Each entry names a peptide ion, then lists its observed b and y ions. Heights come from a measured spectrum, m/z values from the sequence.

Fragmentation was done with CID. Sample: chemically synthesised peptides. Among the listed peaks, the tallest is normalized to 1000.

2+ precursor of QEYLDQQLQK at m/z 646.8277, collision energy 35
(258.108,166) b2,
(275.171,148) y2,
(322.690,21) y5++,
(380.203,20) y6++,
(388.255,205) y3,
(421.172,90) b3,
(516.314,249) y4,
(518.277,607) y8++,
(534.256,86) b4,
(759.400,1000) y6,
(777.341,47) b6,
(872.484,359) y7,
(905.400,43) b7,
(1018.484,70) b8,
(1035.547,301) y8,
(1146.543,82) b9,
(1164.589,32) y9

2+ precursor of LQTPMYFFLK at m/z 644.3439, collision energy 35
(242.150,273) b2,
(260.197,6) y2,
(343.198,224) b3,
(407.265,30) y3,
(424.722,1) y6++,
(440.250,1) b4,
(473.249,16) y7++,
(523.773,124) y8++,
(554.334,41) y4,
(571.291,10) b5,
(587.802,37) y9++,
(717.397,29) y5,
(734.354,12) b6,
(848.438,22) y6,
(881.423,15) b7,
(945.490,953) y7,
(1028.491,78) b8,
(1046.538,1000) y8,
(1141.575,18) b9,
(1174.597,3) y9

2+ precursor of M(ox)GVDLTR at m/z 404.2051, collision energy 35
(175.119,65) y1,
(205.064,191) b2,
(252.642,4) y4++,
(276.167,308) y2,
(302.177,16) y5++,
(304.133,459) b3,
(330.687,3) y6++,
(389.251,190) y3,
(419.159,82) b4,
(504.278,1000) y4,
(532.244,43) b5,
(603.346,183) y5,
(633.291,18) b6,
(660.367,158) y6

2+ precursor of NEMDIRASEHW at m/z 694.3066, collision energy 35
(205.097,39) y1,
(244.093,108) b2,
(315.138,11) y5++,
(342.156,216) y2,
(375.133,66) b3,
(380.176,12) b6++,
(393.188,4) y6++,
(449.730,218) y7++,
(459.211,8) b8++,
(471.199,65) y3,
(490.160,180) b4,
(507.244,25) y8++,
(523.732,23) b9++,
(558.231,85) y4,
(572.764,349) y9++,
(592.262,1000) b10++,
(603.244,69) b5,
(629.268,124) y5,
(637.285,140) y10++,
(759.345,116) b6,
(785.369,146) y6,
(830.383,85) b7,
(898.453,383) y7,
(917.415,141) b8,
(1013.480,148) y8,
(1046.457,729) b9,
(1144.520,138) y9,
(1183.516,168) b10,
(1273.563,1) y10

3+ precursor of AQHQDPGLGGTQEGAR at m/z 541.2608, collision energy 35
(175.119,14) y1,
(200.103,16) b2,
(233.114,1) b4++,
(246.156,12) y2,
(280.643,20) y5++,
(290.627,2) b5++,
(303.178,109) y3,
(331.167,45) y6++,
(337.162,19) b3,
(339.154,10) b6++,
(359.678,50) y7++,
(367.664,46) b7++,
(388.188,187) y8++,
(424.206,1000) b8++,
(432.220,152) y4,
(444.730,74) y9++,
(452.717,327) b9++,
(465.220,24) b4,
(473.241,12) y10++,
(481.228,120) b10++,
(521.767,225) y11++,
(531.752,118) b11++,
(560.279,156) y5,
(579.281,12) y12++,
(580.247,278) b5,
(595.781,72) b12++,
(643.310,13) y13++,
(660.302,134) b13++,
(661.326,94) y6,
(677.300,6) b6,
(688.813,34) b14++,
(711.840,8) y14++,
(718.348,187) y7,
(724.332,45) b15++,
(734.322,127) b7,
(775.369,418) y8,
(847.406,377) b8,
(888.453,12) y9,
(904.427,78) b9,
(945.475,4) y10,
(961.449,18) b10,
(1042.528,1) y11,
(1062.496,10) b11

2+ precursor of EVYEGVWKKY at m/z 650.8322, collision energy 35
(182.081,3) y1,
(229.118,100) b2,
(310.176,360) y2,
(362.213,1) y5++,
(390.724,62) y6++,
(392.182,59) b3,
(438.271,190) y3,
(455.245,60) y7++,
(496.248,22) b8++,
(521.224,69) b4,
(536.777,1000) y8++,
(560.295,489) b9++,
(578.246,66) b5,
(586.311,299) y9++,
(624.350,443) y4,
(677.314,137) b6,
(723.419,89) y5,
(780.440,664) y6,
(863.393,154) b7,
(909.483,283) y7,
(991.488,98) b8,
(1072.546,425) y8,
(1119.583,111) b9,
(1171.615,4) y9

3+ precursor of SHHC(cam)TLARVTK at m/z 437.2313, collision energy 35
(147.113,17) y1,
(174.118,1) y3++,
(225.098,360) b2,
(248.160,8) y2,
(252.169,2) y4++,
(261.598,6) b4++,
(287.687,4) y5++,
(312.121,41) b5++,
(344.229,65) y6++,
(362.157,33) b3,
(368.663,47) b6++,
(394.753,65) y7++,
(474.768,228) y8++,
(482.233,25) b8++,
(503.330,8) y4,
(522.188,35) b4,
(531.767,47) b9++,
(543.298,1000) y9++,
(574.367,95) y5,
(582.291,126) b10++,
(611.827,16) y10++,
(623.235,14) b5,
(687.451,28) y6,
(736.320,2) b6,
(788.499,34) y7,
(807.357,1) b7,
(948.530,10) y8,
(1085.588,1) y9

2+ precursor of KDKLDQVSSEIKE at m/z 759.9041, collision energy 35
(244.129,25) b2,
(276.155,66) y2,
(346.677,3) y6++,
(372.224,14) b3,
(389.239,70) y3,
(396.211,1) y7++,
(414.235,10) b7++,
(460.240,4) y8++,
(485.308,35) b4,
(501.267,5) b9++,
(518.282,22) y4,
(565.788,32) b10++,
(574.296,43) y10++,
(600.335,182) b5,
(605.314,32) y5,
(622.330,127) b11++,
(638.343,28) y11++,
(686.378,500) b12++,
(692.346,126) y6,
(695.857,203) y12++,
(728.394,212) b6,
(791.415,26) y7,
(827.462,100) b7,
(914.494,33) b8,
(919.473,122) y8,
(1001.526,34) b9,
(1034.500,78) y9,
(1130.569,195) b10,
(1147.584,1000) y10,
(1243.653,233) b11,
(1275.679,39) y11,
(1371.748,2) b12,
(1390.706,14) y12

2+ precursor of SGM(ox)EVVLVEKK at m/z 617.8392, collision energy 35
(275.208,343) y2,
(292.096,104) b3,
(358.239,101) y6++,
(404.250,366) y3,
(421.139,171) b4,
(472.295,51) y8++,
(503.319,518) y4,
(520.207,303) b5,
(544.786,39) b10++,
(545.812,451) y9++,
(574.323,464) y10++,
(715.471,1000) y6,
(732.360,341) b7,
(814.540,426) y7,
(831.428,284) b8,
(943.582,326) y8,
(960.471,260) b9,
(1088.566,52) b10,
(1090.618,11) y9